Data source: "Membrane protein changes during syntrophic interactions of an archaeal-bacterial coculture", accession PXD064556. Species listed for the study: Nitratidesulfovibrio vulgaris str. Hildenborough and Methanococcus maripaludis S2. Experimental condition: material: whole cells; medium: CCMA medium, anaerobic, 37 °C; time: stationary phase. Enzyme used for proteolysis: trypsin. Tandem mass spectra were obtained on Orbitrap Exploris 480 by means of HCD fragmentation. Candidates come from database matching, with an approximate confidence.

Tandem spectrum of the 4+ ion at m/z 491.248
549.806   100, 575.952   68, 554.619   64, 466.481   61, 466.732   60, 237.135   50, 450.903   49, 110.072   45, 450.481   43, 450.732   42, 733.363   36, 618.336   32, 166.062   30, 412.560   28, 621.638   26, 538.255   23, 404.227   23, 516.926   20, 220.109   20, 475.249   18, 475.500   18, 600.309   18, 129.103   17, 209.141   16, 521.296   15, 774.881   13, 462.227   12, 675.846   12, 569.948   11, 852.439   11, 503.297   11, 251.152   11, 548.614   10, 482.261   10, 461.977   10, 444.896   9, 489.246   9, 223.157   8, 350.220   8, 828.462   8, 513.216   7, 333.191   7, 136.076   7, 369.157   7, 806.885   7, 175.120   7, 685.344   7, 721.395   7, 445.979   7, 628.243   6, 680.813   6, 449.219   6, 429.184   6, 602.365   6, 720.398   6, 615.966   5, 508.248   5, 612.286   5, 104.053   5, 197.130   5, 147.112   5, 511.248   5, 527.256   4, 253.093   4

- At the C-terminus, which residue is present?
  That is arginine (R).

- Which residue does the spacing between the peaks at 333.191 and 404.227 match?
  The match is alanine (A): gap 71.036, residue mass 71.037.

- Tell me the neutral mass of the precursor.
  1960.963 Da [(m/z − 1.00728) × 4].

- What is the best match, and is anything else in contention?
  #1 VHLM[+15.9949]DDHGGRPEVVAASR: 99%

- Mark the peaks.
  104.053 (immonium M), 110.072 (immonium H), 175.120 (y1+), 209.141 (a2+), 223.157 (int(HL-CO)), 237.135 (b2+), 251.152 (int(HL)), 253.093 (int(DH)), 333.191 (y3+), 350.220 (b3+), 404.227 (y4+), 412.560 (y12+++), 450.903 (y13+++), 466.481 (y17++++), 466.732 (y17++++ isotope), 475.249 (p-CH4SO++++), 475.500 (p-CH4SO++++ isotope), 489.246 (y14+++), 503.297 (y5+), 513.216 (int(HLM[+15.9949]D)), 521.296 (y10++), 538.255 (y15+++), 549.806 (y11++), 575.952 (y16+++), 602.365 (y6+), 612.286 (b5+), 618.336 (y12++), 621.638 (y17+++), 675.846 (y13++), 680.813 (b12++), 733.363 (y14++), 774.881 (y15-CH4SO++), 806.885 (y15++), 828.462 (y8+)